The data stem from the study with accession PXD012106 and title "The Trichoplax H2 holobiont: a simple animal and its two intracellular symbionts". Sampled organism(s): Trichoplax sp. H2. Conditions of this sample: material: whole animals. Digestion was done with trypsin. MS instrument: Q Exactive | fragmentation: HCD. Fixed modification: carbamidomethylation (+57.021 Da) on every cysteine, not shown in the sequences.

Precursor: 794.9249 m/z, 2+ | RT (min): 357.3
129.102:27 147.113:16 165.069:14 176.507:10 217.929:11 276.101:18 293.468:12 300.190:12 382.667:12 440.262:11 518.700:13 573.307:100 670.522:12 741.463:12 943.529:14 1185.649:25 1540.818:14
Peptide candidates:
1. M(ox)QKEIVSLAPPTMK: 90%
PTMs: oxidation on M1
Elemental formula: C69H121N17O21S2
Calculated monoisotopic mass: 1587.8364 Da
Error: -0.7 ppm
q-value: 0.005
Protein: Actin (actin, Q7YTV5)
Peak annotations:
129.102 27 y_1-H2O
147.113 16 y_1
165.069 14 none
176.507 10 none
217.929 11 none
276.101 18 b_2
293.468 12 none
300.190 12 internal IVS
382.667 12 none
440.262 11 none
518.700 13 none
573.307 100 y_5
670.522 12 none
741.463 12 none
943.529 14 y_9
1185.649 25 y_11
1540.818 14 none